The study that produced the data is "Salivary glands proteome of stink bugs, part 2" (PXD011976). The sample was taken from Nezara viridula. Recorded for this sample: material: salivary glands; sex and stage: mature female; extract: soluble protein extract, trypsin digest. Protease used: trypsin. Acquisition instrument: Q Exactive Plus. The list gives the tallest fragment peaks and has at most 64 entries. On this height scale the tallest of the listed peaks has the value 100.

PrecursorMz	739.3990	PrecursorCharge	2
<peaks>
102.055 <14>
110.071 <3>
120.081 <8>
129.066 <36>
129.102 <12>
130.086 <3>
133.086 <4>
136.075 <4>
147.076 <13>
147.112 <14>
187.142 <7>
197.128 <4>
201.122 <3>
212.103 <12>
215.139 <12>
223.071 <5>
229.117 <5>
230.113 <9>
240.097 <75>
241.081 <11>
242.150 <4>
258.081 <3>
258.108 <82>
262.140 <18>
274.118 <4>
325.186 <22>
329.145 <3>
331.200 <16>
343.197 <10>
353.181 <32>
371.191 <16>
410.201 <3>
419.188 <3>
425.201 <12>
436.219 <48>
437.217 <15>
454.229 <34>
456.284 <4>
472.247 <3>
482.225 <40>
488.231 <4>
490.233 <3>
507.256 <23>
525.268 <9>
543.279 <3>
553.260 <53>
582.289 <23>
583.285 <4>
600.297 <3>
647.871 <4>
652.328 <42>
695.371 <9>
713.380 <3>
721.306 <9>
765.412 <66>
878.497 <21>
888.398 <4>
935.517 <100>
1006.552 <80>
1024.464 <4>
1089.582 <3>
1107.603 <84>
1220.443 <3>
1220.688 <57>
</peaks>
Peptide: EQLTAGIIVAGYDK (prob. 99%)
Mods: none
Formula: C66H108N16O22
Bonds covered: 12 of 13
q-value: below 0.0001
Order taken from the database: E1-Q2
Matched peaks: 147.112 y1, 262.140 y2, 425.201 y3, 482.225 y4, 553.260 y5, 652.328 y6, 765.412 y7, 878.497 y8, 935.517 y9, 1006.552 y10, 1107.603 y11, 1220.688 y12, 258.108 b2, 371.191 b3, 543.279 b5, 600.297 b6, 713.380 b7, 129.102 y1-H2O, 130.086 y1-NH3, 1089.582 y11-H2O, 240.097 b2-H2O, 241.081 b2-NH3, 353.181 b3-H2O, 454.229 b4-H2O, 525.268 b5-H2O, 582.289 b6-H2O, 695.371 b7-H2O, 102.055 a1, 230.113 a2, 343.197 a3, 129.066 int(AG), 187.142 int(LT-CO), 197.128 int(LT-H2O), 215.139 int(LT), 242.150 int(QL), 136.075 immonium Y